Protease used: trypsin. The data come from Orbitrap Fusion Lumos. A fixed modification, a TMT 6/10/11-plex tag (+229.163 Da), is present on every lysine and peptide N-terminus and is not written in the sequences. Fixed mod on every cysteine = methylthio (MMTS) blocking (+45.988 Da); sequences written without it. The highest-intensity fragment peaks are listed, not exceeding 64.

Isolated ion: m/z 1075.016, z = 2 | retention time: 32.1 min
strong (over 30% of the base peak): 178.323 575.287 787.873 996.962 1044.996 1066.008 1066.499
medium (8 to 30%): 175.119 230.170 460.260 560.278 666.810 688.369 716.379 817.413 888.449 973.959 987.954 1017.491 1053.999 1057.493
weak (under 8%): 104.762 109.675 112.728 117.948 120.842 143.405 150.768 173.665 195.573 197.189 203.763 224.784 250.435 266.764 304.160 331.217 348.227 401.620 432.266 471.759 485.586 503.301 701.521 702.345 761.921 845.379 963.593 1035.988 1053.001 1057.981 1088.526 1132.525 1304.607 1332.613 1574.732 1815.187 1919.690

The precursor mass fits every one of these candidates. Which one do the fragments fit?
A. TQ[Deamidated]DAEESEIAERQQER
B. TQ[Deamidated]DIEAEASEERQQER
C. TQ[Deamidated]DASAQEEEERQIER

Option B.

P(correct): 99%
Labelled peaks:
mz,ion
175.119,y1 +R
304.160,y2 +E
560.278,y4 +QQ
716.379,y5 +R
1132.525,y9
1332.613,y11 +AE
666.810,y11^2+
1574.732,y13 +IE
787.873,y13^2+
845.379,y14^2+ +D
331.217,b1 +T
460.260,b2 +Q[Deamidated]
575.287,b3 +D
688.369,b4 +I
817.413,b5 +E
888.449,b6 +A
1017.491,b7 +E
1088.526,b8 +A
1304.607,b10 +SE
987.954,b15^2+
432.266,a2
1066.008,parent-18^2+
1066.499,parent-17^2+
230.170,tag ion